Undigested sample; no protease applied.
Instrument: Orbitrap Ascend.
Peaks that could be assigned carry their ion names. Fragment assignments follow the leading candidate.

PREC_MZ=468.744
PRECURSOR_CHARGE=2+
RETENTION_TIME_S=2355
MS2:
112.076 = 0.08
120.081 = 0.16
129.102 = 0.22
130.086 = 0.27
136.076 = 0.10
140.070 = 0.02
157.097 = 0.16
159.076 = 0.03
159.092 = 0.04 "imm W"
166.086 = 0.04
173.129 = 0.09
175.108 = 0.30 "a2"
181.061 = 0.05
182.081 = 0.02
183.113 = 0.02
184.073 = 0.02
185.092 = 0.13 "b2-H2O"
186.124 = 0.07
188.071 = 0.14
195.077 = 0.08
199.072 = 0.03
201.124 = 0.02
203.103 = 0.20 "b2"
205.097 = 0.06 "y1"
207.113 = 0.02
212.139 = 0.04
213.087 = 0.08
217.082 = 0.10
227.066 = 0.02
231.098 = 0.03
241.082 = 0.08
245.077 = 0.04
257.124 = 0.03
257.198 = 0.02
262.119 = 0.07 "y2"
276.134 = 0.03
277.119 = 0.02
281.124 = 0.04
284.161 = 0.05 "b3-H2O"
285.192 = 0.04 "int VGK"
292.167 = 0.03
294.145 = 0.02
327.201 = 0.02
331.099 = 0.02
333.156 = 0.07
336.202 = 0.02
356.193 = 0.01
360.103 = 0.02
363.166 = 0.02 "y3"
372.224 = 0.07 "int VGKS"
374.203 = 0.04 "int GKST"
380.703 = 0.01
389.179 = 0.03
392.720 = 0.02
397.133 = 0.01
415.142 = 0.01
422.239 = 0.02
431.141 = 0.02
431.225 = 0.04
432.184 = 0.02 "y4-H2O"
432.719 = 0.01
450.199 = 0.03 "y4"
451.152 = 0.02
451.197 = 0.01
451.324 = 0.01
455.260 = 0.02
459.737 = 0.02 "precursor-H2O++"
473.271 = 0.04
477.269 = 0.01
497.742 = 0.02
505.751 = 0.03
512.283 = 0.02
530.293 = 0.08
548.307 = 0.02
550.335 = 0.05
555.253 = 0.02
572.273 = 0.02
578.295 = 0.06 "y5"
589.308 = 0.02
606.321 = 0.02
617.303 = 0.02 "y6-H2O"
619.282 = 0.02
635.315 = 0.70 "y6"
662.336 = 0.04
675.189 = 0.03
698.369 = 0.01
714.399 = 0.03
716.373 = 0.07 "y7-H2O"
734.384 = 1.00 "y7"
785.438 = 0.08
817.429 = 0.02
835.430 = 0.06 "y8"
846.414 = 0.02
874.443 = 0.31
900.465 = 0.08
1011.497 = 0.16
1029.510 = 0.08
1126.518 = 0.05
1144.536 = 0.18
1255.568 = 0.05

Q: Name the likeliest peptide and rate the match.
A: {"TTVGKSTGW": "99%"}

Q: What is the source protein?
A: Neutral alpha-glucosidase C (GANC, Q8TET4), residues 783 to 791.

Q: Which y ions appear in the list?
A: y1, y2, y3, y4, y5, y6, y7 and y8.

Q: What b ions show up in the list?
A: b2.